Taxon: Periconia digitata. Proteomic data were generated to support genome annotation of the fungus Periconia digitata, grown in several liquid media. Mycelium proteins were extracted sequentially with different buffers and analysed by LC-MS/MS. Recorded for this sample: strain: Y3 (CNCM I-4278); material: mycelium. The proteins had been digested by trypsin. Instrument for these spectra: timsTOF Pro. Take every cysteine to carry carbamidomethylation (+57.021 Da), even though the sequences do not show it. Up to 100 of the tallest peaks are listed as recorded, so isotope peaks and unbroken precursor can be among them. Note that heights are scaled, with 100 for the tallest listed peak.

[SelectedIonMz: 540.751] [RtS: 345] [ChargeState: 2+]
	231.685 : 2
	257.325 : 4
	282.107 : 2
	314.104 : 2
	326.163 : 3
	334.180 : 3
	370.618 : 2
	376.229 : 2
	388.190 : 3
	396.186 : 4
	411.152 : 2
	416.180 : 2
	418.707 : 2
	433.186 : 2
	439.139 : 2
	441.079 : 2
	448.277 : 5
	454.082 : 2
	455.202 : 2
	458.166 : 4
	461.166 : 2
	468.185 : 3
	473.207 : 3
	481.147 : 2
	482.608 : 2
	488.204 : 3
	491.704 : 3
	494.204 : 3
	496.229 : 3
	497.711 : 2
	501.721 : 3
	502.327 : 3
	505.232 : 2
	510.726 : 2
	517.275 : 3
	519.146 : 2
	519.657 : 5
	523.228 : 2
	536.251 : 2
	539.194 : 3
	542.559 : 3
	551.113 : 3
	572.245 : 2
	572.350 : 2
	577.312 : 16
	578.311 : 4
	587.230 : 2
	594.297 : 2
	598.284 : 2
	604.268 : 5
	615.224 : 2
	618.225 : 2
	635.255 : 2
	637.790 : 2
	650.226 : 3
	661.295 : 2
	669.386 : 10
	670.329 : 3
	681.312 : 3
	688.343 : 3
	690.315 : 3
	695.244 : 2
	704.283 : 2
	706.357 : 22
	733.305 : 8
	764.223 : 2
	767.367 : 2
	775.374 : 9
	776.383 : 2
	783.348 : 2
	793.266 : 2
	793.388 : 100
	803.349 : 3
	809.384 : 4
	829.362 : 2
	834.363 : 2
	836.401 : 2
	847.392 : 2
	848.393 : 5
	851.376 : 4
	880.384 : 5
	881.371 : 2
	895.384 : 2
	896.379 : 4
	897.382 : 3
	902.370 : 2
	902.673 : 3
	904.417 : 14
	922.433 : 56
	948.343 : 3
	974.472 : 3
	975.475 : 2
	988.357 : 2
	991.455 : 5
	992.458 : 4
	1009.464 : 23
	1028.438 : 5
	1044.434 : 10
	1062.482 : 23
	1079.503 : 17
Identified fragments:
793.39: y7
922.43: y8
1009.46: y9
706.36: y6
577.31: y5
904.42: y8-H2O
775.37: y7-H2O
991.46: y9-H2O
448.28: y4
992.46: y9-H2O isotope
578.31: y5 isotope
388.19: y7-H2O²⁺
496.23: y9-H2O²⁺
688.34: y6-H2O
615.22: b6-H2O
776.38: y7-H2O isotope
829.36: b8-H2O
505.23: y9²⁺
Call: ASESEELTSK
Match probability: 0.99
Modifications: none
Chemical formula: C43H73N11O21
Calculated monoisotopic mass: 1079.4982 Da
Explained intensity: 51%
Bonds covered: 6 of 9
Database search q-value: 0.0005
Protein match: Uncharacterized protein (PDIGIT_LOCUS7175, A0A9W4UFV2)
Organism: Periconia digitata
Precursor neutral mass: 1079.487 Da
Order not shown by the fragments: L7-K10